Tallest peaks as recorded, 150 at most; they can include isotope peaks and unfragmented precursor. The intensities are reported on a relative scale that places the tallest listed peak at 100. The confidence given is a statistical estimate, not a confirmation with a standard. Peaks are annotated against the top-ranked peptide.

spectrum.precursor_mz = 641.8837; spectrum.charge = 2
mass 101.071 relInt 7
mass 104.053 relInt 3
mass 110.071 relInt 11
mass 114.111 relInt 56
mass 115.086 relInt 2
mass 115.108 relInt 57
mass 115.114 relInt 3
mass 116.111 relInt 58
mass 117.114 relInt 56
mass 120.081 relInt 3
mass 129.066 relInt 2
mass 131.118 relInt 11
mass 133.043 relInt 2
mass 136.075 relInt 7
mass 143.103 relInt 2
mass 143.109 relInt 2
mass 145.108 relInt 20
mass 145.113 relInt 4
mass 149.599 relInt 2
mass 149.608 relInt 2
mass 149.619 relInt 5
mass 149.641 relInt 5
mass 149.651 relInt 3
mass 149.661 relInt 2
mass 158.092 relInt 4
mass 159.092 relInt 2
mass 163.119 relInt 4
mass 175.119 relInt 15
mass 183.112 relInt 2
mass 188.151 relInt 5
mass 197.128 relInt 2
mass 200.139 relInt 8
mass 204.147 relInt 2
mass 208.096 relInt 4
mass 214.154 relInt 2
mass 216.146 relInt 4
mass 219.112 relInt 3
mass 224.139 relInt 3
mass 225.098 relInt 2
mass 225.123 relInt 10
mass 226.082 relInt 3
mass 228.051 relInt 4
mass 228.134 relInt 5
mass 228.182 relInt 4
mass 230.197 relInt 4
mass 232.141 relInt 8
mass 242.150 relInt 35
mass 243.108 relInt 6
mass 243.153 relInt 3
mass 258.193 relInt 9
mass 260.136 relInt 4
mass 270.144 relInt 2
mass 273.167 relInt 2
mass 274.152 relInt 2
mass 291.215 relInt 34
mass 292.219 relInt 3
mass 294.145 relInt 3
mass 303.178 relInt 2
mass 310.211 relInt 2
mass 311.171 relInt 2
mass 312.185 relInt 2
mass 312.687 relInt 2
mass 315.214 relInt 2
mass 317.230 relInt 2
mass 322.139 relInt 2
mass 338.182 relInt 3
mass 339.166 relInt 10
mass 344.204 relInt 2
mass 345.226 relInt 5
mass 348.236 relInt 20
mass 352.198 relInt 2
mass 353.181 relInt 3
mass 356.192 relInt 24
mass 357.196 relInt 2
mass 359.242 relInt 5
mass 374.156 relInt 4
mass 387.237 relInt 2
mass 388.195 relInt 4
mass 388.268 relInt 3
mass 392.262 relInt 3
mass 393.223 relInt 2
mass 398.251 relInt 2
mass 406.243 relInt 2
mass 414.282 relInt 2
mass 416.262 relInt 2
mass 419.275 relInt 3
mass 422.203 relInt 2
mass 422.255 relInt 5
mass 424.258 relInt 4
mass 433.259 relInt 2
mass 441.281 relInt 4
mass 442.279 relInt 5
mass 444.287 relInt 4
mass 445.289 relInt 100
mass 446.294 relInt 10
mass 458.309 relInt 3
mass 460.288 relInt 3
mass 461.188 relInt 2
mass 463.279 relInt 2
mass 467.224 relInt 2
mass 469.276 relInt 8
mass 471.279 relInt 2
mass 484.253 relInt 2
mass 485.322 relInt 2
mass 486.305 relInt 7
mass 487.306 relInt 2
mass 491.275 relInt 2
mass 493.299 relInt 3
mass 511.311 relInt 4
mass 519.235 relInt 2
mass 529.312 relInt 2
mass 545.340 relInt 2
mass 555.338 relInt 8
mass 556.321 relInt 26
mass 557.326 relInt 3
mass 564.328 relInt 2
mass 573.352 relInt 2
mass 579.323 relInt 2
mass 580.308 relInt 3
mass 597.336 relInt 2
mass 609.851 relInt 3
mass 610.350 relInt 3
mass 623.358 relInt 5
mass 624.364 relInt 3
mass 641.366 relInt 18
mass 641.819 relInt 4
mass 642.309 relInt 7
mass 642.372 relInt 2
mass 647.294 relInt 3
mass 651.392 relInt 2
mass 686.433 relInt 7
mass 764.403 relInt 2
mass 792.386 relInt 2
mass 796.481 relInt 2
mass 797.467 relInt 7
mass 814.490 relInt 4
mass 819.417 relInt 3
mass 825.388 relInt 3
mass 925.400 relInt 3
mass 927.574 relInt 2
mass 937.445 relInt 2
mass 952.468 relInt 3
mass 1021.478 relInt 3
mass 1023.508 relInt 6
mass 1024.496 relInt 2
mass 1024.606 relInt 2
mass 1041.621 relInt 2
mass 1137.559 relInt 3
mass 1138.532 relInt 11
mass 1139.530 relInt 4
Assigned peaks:
| m/z | ion |
|---|---|
| 291.22 | y1 +K(itraq4) |
| 348.24 | y2 +G |
| 445.29 | y3 +P |
| 573.35 | y4 +Q |
| 686.43 | y5 +L |
| 814.49 | y6 +Q |
| 927.57 | y7 +L |
| 1041.62 | y8 +N |
| 242.15 | b2 +LQ |
| 356.19 | b3 +N |
| 469.28 | b4 +L |
| 597.34 | b5 +Q |
| 555.34 | y4-H2O |
| 556.32 | y4-NH3 |
| 797.47 | y6-NH3 |
| 224.14 | b2-H2O |
| 225.12 | b2-NH3 |
| 338.18 | b3-H2O |
| 339.17 | b3-NH3 |
| 579.32 | b5-H2O |
| 580.31 | b5-NH3 |
| 214.15 | a2 |
| 441.28 | a4 |
| 200.14 | internal NL-CO |
| 228.13 | internal NL |
| 243.11 | internal QN |
| 484.25 | internal QNLQ |
| 101.07 | imm Q |
| 145.11 | intact tag |
| 114.11 | reporter |
| 115.11 | reporter |
| 115.11 | reporter |
| 116.11 | reporter |
| 117.11 | reporter |
| 243.15 | b2 M+1 |
| 292.22 | y1 M+1 |
| 357.20 | b3 M+1 |
| 446.29 | y3 M+1 |
| 557.33 | y4-NH3 M+1 |
Putative peptide: LQNLQLQPGK(itraq4)
P(correct): 99%
Chemical formula: C54[13C]3H99N16[15N]O16
Backbone bonds with an ion: 8 of 9
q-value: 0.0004
Organism: Mus musculus
Order not shown by the fragments: L1-Q2

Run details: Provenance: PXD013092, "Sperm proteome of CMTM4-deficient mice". This sample is of Mus musculus origin. Conditions of this sample: material: sperm; itraq mix: Cmtm4 knockout and wild type. The protein sample was treated with trypsin for digestion. The spectra were recorded on Q Exactive.